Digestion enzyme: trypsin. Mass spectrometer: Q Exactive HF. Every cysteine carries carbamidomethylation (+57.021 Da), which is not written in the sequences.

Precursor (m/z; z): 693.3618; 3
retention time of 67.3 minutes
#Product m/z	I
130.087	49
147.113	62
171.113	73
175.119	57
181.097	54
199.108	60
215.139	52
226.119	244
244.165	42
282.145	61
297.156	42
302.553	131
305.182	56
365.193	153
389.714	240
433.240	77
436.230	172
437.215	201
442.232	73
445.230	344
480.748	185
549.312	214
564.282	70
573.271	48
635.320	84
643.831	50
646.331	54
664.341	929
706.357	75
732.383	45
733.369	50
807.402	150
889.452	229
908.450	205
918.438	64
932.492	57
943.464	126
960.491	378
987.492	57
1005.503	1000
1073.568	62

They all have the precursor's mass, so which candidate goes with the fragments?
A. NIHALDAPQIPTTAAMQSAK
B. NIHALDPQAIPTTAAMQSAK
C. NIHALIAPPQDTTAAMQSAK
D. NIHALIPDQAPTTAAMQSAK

B fits best. The b and y ion matches total 16 for A, 18 for B, 11 for C and 13 for D.

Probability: 99%
Assigned peaks: {"y1-NH3": 130.087, "y1": 147.113, "int PT-CO": 171.113, "int PT-H2O": 181.097, "int PT": 199.108, "int PQ": 226.119, "int PQA": 297.156, "y3": 305.182, "b3": 365.193, "y4": 433.240, "b4": 436.230, "int HALD": 437.215, "int PTTAA": 442.232, "b8^2": 445.230, "b9^2": 480.748, "b5": 549.312, "y5": 564.282, "int PTTAAM": 573.271, "y6": 635.320, "b6-H2O": 646.331, "b6": 664.341, "y7": 706.357, "y8": 807.402, "b8": 889.452, "y9": 908.450, "a9": 932.492, "b9-NH3": 943.464, "b9": 960.491, "y10-H2O": 987.492, "y10": 1005.503, "b10": 1073.568}